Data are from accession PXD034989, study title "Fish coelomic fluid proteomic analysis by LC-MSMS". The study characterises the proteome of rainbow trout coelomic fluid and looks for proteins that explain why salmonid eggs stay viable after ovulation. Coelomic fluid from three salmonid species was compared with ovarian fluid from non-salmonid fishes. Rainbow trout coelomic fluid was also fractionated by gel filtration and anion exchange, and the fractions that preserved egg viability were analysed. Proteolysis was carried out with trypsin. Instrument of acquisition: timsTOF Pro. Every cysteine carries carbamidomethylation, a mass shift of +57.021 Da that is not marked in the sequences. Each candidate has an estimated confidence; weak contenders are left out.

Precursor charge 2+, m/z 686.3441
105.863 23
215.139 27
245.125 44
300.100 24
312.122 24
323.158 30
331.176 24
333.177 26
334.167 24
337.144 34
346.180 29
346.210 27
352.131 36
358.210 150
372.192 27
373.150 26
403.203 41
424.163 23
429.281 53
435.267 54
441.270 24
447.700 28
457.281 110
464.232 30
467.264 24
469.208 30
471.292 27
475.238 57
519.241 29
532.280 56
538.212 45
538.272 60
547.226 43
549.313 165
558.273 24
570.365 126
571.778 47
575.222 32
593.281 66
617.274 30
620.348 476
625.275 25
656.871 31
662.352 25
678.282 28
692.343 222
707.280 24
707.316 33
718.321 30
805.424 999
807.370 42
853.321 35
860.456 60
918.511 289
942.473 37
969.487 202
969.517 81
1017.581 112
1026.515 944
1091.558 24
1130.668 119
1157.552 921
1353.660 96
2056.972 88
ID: TIMGYWANFIR, almost certain, 99%
Mods: none
Monoisotopic mass: 1370.6805 Da
Precursor mass error: -5.0 ppm
Cleavages seen: 6 of 10
Stretches of unproven order: T1-I2, Y5-W6, F9-R11
What each peak is: [(435.267, "y3"), (549.313, "y4"), (620.348, "y5"), (969.487, "y7"), (1026.515, "y8"), (1157.552, "y9"), (215.139, "b2"), (346.180, "b3"), (403.203, "b4"), (532.280, "y4-NH3"), (352.131, "int. MGY"), (538.212, "int. MGYW")]